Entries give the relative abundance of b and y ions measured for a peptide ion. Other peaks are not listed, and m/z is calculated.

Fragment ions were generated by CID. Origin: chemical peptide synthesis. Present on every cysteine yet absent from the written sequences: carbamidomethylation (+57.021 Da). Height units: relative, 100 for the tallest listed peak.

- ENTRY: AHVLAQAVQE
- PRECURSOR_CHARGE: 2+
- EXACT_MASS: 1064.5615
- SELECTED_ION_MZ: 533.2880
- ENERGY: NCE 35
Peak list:
918.516   30 b9,
857.473   1 y8,
790.457   100 b8,
758.404   2 y7,
691.389   38 b7,
645.320   6 y6,
620.352   38 b6,
574.283   7 y5,
497.769   7 y9^2,
492.293   11 b5,
459.761   31 b9^2,
446.225   24 y4,
421.256   6 b4,
395.732   52 b8^2,
375.187   9 y3,
346.198   9 b7^2,
308.172   3 b3,
276.119   34 y2,
246.650   1 b5^2,
209.103   1 b2

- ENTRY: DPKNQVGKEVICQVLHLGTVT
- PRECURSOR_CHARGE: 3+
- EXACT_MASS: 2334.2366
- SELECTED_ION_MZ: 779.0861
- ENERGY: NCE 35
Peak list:
1240.672   2 y11,
1208.663   1 b11,
1127.588   4 y10,
1108.596   11 b20^2,
1059.062   36 b19^2,
1008.538   12 b18^2,
998.038   7 y18^2,
980.028   13 b17^2,
967.557   2 y9,
923.486   12 b16^2,
876.987   2 y16^2,
867.468   2 b8,
854.956   9 b15^2,
839.499   3 y8,
827.453   3 y15^2,
798.943   8 y14^2,
748.880   3 b13^2,
740.430   100 y7,
739.373   23 b7,
734.895   56 y13^2,
684.851   2 b12^2,
682.352   3 b6,
627.346   7 y6,
604.835   5 b11^2,
548.293   3 b10^2,
490.287   4 y5

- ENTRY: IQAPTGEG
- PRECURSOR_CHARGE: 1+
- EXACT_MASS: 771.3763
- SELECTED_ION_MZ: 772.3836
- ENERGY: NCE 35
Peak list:
697.352   56 b7,
659.299   1 y7,
568.309   9 b6,
531.241   78 y6,
511.287   2 b5,
460.204   100 y5,
363.151   3 y4

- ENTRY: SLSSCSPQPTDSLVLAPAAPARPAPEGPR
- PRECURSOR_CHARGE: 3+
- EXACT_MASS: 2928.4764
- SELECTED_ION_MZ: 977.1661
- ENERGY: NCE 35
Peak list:
1643.795   2 b16,
1365.187   5 y27^2,
1357.734   1 y14,
1329.663   4 b27^2,
1321.671   5 y26^2,
1301.152   2 b26^2,
1278.155   8 y25^2,
1198.140   35 y24^2,
1189.644   2 y12,
1154.624   100 y23^2,
1106.098   3 y22^2,
1042.068   53 y21^2,
950.517   1 y9,
944.414   2 b9,
943.018   2 y19^2,
885.505   9 y18^2,
847.361   3 b8,
841.989   3 y17^2,
785.447   4 y16^2,
735.912   3 y15^2,
723.378   1 y7,
679.370   9 y14^2,
643.852   22 y13^2,
622.250   2 b6,
524.288   2 y10^2,
329.193   2 y3

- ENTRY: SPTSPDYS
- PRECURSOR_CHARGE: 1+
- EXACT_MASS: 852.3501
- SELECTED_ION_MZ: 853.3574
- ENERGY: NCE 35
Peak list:
766.325   7 y7,
748.315   67 b7,
669.273   6 y6,
585.251   22 b6,
568.225   31 y5,
481.193   100 y4,
373.172   10 b4,
286.140   1 b3,
269.113   3 y2

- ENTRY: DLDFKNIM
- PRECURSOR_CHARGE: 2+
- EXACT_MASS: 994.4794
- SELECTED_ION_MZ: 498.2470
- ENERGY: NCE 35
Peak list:
846.436   88 b7,
767.376   100 y6,
733.352   11 b6,
652.349   32 y5,
619.309   8 b5,
505.280   9 y4,
491.214   4 b4,
440.733   5 y7^2,
423.721   16 b7^2,
384.191   5 y6^2,
377.185   3 y3,
367.179   7 b6^2,
344.145   22 b3,
326.678   3 y5^2,
310.158   2 b5^2,
263.142   6 y2,
253.144   3 y4^2,
229.118   35 b2,
150.058   16 y1

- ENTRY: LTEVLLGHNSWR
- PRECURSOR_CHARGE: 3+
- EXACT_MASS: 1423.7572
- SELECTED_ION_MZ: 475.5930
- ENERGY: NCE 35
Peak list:
756.354   2 y6,
669.418   1 b6,
656.344   33 y11^2,
605.820   100 y10^2,
562.273   2 y4,
556.334   2 b5,
541.299   11 y9^2,
491.764   11 y8^2,
443.250   2 b4,
435.222   9 y7^2,
378.680   9 y6^2,
344.182   2 b3,
215.139   11 b2

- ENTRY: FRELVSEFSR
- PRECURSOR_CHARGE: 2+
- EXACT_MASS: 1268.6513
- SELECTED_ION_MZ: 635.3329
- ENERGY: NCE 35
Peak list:
1095.547   23 b9,
1008.515   27 b8,
966.489   95 y8,
861.446   100 b7,
837.446   49 y7,
732.404   10 b6,
724.362   45 y6,
645.372   23 b5,
625.294   54 y5,
561.799   11 y9^2,
548.277   3 b9^2,
546.303   11 b4,
538.262   8 y4,
433.219   15 b3,
409.219   75 y3,
304.177   20 b2,
262.151   4 y2

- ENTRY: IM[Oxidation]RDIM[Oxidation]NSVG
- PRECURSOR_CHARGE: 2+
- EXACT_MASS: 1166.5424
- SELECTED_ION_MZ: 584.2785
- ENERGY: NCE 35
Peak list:
993.449   12 b8,
907.430   8 y8,
906.417   8 b7,
792.374   12 b6,
751.329   5 y7,
645.339   8 b5,
636.302   2 y6,
546.762   100 b9^2,
527.736   5 y9^2,
523.218   5 y5,
497.228   74 b8^2,
454.219   14 y8^2,
417.228   5 b3,
396.691   2 b6^2,
376.183   5 y4,
262.140   6 y3

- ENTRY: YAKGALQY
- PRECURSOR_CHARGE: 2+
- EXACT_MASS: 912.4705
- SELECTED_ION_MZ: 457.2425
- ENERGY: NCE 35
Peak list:
750.414   3 y7,
732.404   100 b7,
679.377   19 y6,
604.345   28 b6,
551.282   3 y5,
491.261   7 b5,
423.224   5 y3,
375.711   2 y7^2,
366.706   50 b7^2,
363.203   6 b3,
310.140   12 y2,
302.676   2 b6^2,
235.108   10 b2,
210.616   1 b4^2,
182.081   49 y1

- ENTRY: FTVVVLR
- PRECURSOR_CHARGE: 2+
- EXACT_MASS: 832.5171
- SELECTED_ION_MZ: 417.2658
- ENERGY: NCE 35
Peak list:
686.456   6 y6,
659.413   2 b6,
585.408   100 y5,
546.329   3 b5,
486.340   48 y4,
447.260   8 b4,
387.271   23 y3,
348.192   5 b3,
293.208   7 y5^2,
288.203   8 y2,
249.123   43 b2,
175.119   2 y1